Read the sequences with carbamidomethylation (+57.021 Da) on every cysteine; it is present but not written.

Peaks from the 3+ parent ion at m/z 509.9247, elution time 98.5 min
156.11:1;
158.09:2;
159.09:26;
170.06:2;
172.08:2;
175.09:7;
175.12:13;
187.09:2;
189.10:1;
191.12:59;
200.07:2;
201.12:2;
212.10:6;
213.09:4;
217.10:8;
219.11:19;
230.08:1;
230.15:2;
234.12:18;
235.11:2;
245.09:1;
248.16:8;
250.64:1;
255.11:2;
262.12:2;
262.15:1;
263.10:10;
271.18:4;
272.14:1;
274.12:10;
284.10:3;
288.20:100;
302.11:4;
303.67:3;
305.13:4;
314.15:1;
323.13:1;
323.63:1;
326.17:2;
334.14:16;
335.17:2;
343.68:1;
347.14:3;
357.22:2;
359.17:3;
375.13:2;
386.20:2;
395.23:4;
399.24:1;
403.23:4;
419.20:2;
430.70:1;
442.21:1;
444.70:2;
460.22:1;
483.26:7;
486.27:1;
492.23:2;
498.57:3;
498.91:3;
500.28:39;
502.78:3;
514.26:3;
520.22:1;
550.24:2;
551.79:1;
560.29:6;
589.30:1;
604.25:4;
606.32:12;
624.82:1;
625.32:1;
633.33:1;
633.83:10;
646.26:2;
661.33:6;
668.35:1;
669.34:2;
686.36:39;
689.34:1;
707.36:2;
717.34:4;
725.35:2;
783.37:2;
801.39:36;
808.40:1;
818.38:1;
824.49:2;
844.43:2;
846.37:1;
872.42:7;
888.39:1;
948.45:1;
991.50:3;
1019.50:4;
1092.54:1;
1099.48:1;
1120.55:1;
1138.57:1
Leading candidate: NFFDRIEPNFTK - probable, 90%
Elemental formula: C71H102N18O20 | Monoisotopic mass: 1526.7518 Da | Intensity explained: 14% | Cleavages seen: 8 of 11 | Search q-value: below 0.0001 | Protein: Na(+)-translocating NADH-quinone reductase subunit B (nqrB, Q5LLJ0)
Matched peaks: a2 = 234.12 | y5 = 606.32 | y10^2 = 633.83 | y2 = 248.16 | y9^2 = 560.29 | y3 = 395.23 | b8 = 1019.50 | a8 = 991.50 | y5^2 = 303.67 | y8^2 = 502.78 | b2 = 262.12 | y2-H2O = 230.15 | y11^2 = 707.36 | b2-NH3 = 245.09 | y10-H2O^2 iso1 = 625.32 | y5-NH3 = 589.30 | y10-H2O^2 = 624.82
Another precursor seems to contribute: AFDWPDIR, charge 2, m/z 510.25; its peaks: y1 = 175.12 | b2 = 219.11 | y2 = 288.20 | b3 = 334.14 | y3 = 403.23 | y4 = 500.28 | b4 = 520.22 | y5 = 686.36 | y6 = 801.39 | y7 = 948.45

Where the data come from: Species in the dataset: Alteromonas macleodii and Ruegeria pomeroyi DSS-3. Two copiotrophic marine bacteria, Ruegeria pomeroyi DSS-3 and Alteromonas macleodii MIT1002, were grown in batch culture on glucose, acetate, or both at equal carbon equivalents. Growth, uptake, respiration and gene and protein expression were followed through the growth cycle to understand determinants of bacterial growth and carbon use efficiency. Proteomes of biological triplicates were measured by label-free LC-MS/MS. Sample conditions: strain: DSS-3; material: cells; medium: glucose + acetate. Protease: trypsin. What were the spectra measured on? Orbitrap Fusion.